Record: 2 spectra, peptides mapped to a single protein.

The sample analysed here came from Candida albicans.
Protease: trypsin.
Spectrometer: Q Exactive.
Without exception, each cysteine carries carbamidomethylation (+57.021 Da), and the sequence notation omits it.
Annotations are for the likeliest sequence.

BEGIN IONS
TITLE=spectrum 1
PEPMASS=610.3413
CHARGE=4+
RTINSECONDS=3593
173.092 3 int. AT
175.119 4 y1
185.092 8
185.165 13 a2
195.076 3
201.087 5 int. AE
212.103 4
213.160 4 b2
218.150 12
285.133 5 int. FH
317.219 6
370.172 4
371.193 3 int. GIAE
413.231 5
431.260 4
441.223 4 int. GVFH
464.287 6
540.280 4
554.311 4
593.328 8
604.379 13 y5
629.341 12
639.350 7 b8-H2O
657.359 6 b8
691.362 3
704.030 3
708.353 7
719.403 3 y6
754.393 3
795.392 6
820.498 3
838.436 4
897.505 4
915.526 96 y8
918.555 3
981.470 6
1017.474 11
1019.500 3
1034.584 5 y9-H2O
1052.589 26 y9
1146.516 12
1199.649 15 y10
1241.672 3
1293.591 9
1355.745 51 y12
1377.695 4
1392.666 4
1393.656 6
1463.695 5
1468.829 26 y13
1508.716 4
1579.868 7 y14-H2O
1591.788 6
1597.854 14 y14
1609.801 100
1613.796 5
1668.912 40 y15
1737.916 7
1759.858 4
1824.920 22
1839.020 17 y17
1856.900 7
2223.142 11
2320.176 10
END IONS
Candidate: VLGSATAGIAEIGVFHPVDTISKR - 99%
Another precursor seems to contribute: DPNANVSKPIRFDWSDEFVAK, charge 4, m/z 609.56; its peaks: y2 (218.150), y3 (317.219), y4 (464.287), y5 (593.328), y6 (708.353), y7 (795.392), y8 (981.470), y13 (1609.801), y15 (1824.920), y20 (2320.176)

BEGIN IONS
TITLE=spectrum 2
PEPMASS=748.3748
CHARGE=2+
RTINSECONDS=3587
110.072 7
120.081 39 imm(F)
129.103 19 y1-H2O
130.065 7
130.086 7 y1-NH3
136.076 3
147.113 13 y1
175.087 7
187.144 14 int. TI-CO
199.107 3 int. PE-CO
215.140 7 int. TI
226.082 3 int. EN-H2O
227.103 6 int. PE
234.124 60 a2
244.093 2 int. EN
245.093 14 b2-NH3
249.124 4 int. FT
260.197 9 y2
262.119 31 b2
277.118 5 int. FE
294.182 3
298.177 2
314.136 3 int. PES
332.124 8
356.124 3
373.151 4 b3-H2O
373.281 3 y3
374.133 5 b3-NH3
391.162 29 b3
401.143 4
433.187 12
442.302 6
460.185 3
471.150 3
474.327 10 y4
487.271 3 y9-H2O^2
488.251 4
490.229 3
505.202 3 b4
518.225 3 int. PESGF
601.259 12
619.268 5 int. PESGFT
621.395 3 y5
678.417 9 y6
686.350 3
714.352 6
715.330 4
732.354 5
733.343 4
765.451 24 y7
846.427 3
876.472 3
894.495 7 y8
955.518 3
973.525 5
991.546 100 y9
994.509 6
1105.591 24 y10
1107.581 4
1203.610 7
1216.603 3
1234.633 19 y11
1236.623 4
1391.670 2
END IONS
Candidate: NFENPESGFTILK - 99%

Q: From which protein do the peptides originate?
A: Mitochondrial thiamine pyrophosphate carrier 1 (YHM1, A0A1D8PPR4).

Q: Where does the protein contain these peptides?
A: VLGSATAGIAEIGVFHPVDTISKR (19-42), NFENPESGFTILK (246-258).

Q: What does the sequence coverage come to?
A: Together they cover 37 out of 304 residues (12%).